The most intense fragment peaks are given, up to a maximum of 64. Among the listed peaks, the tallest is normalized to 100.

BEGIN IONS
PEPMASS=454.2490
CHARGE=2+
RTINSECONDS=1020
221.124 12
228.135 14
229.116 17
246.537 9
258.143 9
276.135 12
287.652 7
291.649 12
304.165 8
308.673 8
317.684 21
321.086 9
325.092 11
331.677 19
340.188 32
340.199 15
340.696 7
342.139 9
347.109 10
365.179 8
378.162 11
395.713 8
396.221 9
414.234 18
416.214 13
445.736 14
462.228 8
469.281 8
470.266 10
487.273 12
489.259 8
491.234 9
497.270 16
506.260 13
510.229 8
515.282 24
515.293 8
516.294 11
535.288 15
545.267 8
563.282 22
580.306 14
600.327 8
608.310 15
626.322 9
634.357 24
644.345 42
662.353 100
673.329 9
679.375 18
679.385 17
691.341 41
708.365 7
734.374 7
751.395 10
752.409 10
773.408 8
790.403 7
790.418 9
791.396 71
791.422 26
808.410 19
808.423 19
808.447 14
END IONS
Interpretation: VGKETFQV
Match probability: 0.99
Mods: none
Bonds covered: 6 of 7
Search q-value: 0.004
Protein: Actin-binding protein IPP (Ipp, P28575)
Residues: 43-50
Order not fixed by the main ion series: K3-E4
Peak labels:
  228.135 y2-H2O
  229.116 y2-NH3
  258.143 b5++
  331.677 b6++
  395.713 b7++
  396.221 b4-H2O
  414.234 b4
  416.214 GKET internal
  445.736 prec-NH3++
  497.270 b5-H2O
  506.260 KETF internal
  515.282 b5
  634.357 a6
  644.345 b6-H2O
  662.353 b6
  734.374 y6-NH3
  751.395 y6
  790.403 b7
  791.396 y7-NH3
  808.423 y7

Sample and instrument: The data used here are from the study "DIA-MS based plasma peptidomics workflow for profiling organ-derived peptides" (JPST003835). Sampled organism(s): Mus musculus. Recorded for this sample: material: plasma; extract: endogenous peptide extract. The peptides were analyzed without enzymatic digestion. For these measurements the instrument was timsTOF HT.